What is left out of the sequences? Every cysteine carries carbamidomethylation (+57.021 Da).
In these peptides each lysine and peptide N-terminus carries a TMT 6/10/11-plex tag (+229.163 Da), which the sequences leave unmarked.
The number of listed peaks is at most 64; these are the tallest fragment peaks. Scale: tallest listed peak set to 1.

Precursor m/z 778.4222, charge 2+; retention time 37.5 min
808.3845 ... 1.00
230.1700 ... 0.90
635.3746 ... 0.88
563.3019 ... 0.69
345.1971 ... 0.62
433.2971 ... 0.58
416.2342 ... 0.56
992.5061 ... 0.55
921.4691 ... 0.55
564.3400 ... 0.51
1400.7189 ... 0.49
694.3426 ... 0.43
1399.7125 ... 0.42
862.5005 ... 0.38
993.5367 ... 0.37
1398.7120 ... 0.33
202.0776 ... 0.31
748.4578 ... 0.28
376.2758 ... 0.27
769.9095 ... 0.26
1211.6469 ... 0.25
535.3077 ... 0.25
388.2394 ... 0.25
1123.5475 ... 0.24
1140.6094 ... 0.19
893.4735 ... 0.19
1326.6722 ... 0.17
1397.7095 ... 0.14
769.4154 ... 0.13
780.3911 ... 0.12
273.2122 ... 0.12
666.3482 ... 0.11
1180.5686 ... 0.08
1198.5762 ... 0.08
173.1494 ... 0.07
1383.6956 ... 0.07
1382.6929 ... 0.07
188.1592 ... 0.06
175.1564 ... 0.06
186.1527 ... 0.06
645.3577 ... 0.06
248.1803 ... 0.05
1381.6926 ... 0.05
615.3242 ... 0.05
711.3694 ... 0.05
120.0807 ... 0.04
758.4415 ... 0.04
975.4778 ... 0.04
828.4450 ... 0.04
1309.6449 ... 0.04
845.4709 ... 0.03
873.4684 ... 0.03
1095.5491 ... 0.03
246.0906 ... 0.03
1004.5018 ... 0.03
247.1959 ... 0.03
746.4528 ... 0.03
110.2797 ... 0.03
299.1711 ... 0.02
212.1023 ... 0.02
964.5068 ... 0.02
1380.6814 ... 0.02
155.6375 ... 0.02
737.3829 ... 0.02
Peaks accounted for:
808.3845 b5
230.1700 cleaved tag
635.3746 y4
563.3019 b3
345.1971 b1
433.2971 y2
416.2342 b2
992.5061 b7
921.4691 b6
564.3400 y3
694.3426 b4
862.5005 y6
993.5367 y7
748.4578 y5
376.2758 y1
769.9095 parent-NH3 2+
1211.6469 y9
535.3077 a3
388.2394 a2
1123.5475 b8
1140.6094 y8
893.4735 a6
769.4154 parent-H2O 2+
780.3911 a5
666.3482 a4
1180.5686 b9
120.0807 imm(F)
975.4778 b7-NH3
845.4709 y6-NH3
1095.5491 a8
246.0906 internal MN
299.1711 internal NIA
964.5068 a7
Putative peptide: DAFMNIAMGK
Match probability: 99%
Lower-ranked matches: none close
Formula: C63[13C]8H116N14[15N]2O18S2 | Mass error: -0.4 ppm | Intensity explained: 78% | Bonds covered: 9 of 9 | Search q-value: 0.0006 | Stretches of unproven order: none

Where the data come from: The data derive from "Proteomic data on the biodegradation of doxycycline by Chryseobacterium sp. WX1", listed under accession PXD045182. Organism: Chryseobacterium sp. P567. Recorded for this sample: strain: WX1; material: cells; time: 24 h; medium: doxycycline degradation medium. Peptides were produced with trypsin as the protease. Which instrument and fragmentation? Orbitrap Exploris 480 and HCD.